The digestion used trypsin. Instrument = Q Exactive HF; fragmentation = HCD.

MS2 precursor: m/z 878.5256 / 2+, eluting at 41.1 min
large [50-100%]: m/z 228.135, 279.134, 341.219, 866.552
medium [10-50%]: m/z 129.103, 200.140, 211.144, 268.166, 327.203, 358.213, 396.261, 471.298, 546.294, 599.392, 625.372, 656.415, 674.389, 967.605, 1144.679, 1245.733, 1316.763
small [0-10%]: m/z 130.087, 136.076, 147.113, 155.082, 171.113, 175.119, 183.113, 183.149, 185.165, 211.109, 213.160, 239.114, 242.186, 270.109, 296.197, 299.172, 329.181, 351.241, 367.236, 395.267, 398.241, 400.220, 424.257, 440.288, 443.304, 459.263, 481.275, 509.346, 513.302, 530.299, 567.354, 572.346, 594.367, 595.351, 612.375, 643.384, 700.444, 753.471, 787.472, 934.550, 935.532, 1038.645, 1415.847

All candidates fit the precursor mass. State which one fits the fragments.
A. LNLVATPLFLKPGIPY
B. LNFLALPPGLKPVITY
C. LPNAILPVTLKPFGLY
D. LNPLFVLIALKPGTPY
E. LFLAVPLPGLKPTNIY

Answer: A (LNLVATPLFLKPGIPY).

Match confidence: 0.99
Peaks accounted for: [(279.13, "y2"), (546.29, "y5"), (674.39, "y6"), (787.47, "y7"), (934.55, "y8"), (1144.68, "y10"), (1245.73, "y11"), (1316.76, "y12"), (228.14, "b2"), (341.22, "b3"), (440.29, "b4"), (612.38, "b6"), (459.26, "y8-NH3 2+"), (211.11, "b2-NH3"), (594.37, "b6-H2O"), (595.35, "b6-NH3"), (200.14, "a2"), (155.08, "int. PG"), (171.11, "int. VA"), (183.15, "int. PL-CO"), (185.17, "int. LV-CO"), (211.14, "int. PL"), (213.16, "int. LV"), (242.19, "int. LK"), (268.17, "int. PGI"), (327.20, "int. NLV"), (358.21, "int. PLF"), (396.26, "int. LKPG"), (398.24, "int. NLVA"), (471.30, "int. PLFL"), (599.39, "int. PLFLK"), (136.08, "imm. Y")]